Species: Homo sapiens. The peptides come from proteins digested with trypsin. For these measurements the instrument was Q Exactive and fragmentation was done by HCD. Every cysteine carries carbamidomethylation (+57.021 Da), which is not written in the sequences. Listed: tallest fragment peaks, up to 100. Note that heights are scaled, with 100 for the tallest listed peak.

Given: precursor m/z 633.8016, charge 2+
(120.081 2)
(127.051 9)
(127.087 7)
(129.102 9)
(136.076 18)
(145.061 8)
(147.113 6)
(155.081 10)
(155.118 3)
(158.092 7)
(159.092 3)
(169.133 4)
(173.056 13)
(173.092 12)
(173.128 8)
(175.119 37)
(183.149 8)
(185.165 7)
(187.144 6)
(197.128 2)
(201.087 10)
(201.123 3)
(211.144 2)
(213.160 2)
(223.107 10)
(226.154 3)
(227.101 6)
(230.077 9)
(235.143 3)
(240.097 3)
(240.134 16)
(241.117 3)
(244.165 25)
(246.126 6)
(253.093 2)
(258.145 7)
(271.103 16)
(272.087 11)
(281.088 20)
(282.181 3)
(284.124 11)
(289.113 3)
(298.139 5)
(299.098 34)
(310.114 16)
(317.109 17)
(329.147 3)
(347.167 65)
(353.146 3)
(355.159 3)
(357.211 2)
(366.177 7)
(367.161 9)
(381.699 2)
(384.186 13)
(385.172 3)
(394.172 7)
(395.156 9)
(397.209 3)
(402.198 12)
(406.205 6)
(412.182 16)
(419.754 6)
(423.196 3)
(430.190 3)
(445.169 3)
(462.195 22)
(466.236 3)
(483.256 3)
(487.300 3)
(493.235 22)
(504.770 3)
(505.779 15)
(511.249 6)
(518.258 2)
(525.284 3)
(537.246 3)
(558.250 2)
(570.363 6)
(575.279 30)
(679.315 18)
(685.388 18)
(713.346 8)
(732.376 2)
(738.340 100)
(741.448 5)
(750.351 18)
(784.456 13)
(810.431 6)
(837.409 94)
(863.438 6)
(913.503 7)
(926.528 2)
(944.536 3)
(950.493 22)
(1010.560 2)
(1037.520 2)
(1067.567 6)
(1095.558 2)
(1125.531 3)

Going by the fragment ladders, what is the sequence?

For precursor m/z 633.8016 and charge 2+: neutral mass 1265.589 Da.

Stepping through the y ions from the C-terminus, beginning from water plus a proton (19.018):
y1 175.119: +156.101 = R
y3 347.167: +172.048 = a gap (could be D + G, in either order)
y4 462.195: +115.028 = D
y5 575.279: +113.084 = L/I
y6 738.340: +163.061 = Y
y7 837.409: +99.069 = V
y8 950.493: +113.084 = L/I
y9 1037.520: +87.027 = S
Interval from the last y ion to the full peptide (MH+): 229.08 = a gap (could be D + N, in either order)

b ions: N-terminus first, starting mass one proton (1.007):
b2 173.056: +172.049 = a gap (could be D + G, in either order)
b3 230.077: +57.021 = G
b4 317.109: +87.032 = S
b5 430.190: +113.081 = L/I

Sequence with mass gaps: [172.049]GSLVYLD[172.048]R. Any L could be I.

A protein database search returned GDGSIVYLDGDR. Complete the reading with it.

- GD: calculated 172.048, observed 172.049
- GD: calculated 172.048, observed 172.048
Calculated mass 1265.589 Da; observed 1265.589 Da.

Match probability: 0.99
Peak annotations: y1 175.12 | y3 347.17 | y4 462.20 | y5 575.28 | y6 738.34 | y7 837.41 | y8 950.49 | y9 1037.52 | b2 173.06 | b3 230.08 | b4 317.11 | b5 430.19 | y1-NH3 158.09 | y4-NH3 445.17 | y5-NH3 558.25 | b4-H2O 299.10 | b5-H2O 412.18 | b6-H2O 511.25 | a2 145.06 | a4 289.11 | a5 402.20 | internal SI-CO 173.13 | internal IV-CO 185.17 | internal SI 201.12 | internal IV 213.16 | internal GSI-H2O 240.13 | internal GSI 258.15 | internal GSIV 357.21 | Imm-Y 136.08
Apparently also in the isolation window: AEGPEVDVNLPK (2+, m/z 634.33): y1 147.11 | b2 201.09 | y2 244.17 | b4 355.16 | y5 570.36 | y6 685.39 | y7 784.46 | y8 913.50 | y10 1067.57